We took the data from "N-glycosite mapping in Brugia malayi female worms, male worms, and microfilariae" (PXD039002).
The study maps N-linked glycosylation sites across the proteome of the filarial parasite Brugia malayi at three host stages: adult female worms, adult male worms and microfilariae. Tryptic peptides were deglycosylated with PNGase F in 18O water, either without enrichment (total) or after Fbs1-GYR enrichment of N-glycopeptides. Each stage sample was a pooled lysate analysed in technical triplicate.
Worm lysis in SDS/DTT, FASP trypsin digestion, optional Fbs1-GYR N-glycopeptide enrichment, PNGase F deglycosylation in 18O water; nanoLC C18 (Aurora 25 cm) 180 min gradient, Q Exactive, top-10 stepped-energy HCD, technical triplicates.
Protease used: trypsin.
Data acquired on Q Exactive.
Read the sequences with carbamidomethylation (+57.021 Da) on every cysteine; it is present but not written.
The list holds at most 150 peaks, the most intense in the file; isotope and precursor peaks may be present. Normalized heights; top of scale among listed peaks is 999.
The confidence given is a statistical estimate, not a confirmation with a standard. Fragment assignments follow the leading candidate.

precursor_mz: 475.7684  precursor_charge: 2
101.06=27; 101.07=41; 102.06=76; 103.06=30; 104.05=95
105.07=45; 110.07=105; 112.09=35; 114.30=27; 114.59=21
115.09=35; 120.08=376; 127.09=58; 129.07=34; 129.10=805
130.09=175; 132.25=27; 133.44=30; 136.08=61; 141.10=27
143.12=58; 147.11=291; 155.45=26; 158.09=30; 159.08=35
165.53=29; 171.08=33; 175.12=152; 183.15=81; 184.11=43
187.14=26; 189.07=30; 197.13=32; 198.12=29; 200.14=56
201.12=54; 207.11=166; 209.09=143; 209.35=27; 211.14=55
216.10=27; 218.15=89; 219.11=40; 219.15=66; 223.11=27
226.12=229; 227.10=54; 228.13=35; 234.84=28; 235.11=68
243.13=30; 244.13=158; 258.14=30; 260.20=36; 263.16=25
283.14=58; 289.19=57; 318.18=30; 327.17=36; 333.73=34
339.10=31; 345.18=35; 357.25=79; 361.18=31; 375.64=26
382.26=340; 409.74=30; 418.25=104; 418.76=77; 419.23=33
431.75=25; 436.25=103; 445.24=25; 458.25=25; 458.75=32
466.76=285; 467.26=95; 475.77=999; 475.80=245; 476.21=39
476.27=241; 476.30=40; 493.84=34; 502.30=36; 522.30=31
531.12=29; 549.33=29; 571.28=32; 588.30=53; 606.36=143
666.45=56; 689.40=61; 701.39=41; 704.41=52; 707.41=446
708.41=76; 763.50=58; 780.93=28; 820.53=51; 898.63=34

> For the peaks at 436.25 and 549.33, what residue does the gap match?
The two peaks differ by 113.08; this matches leucine or isoleucine (L/I), residue mass 113.08.

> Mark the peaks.
120.08 immonium F; 129.10 y1-H2O; 130.09 y1-NH3; 147.11 y1; 159.08 internal-TG; 200.14 y2-H2O; 201.12 y2-NH3; 218.15 y2; 219.11 internal-FA; 226.12 b2-H2O; 227.10 b2-NH3; 244.13 b2; 258.14 b5^2; 289.19 y3; 318.18 internal-GIF; 327.17 b3-H2O; 345.18 b3; 409.74 y8-NH3^2; 418.25 y8^2; 418.76 y8^2 13C; 419.23 y4-NH3; 436.25 y4; 466.76 precursor-H2O^2; 467.26 precursor-NH3^2; 475.77 precursor^2; 476.27 precursor^2 13C; 549.33 y5; 606.36 y6; 689.40 y7-H2O; 707.41 y7; 708.41 y7 13C

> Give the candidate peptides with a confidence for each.
DKTGIFAAK (0.99)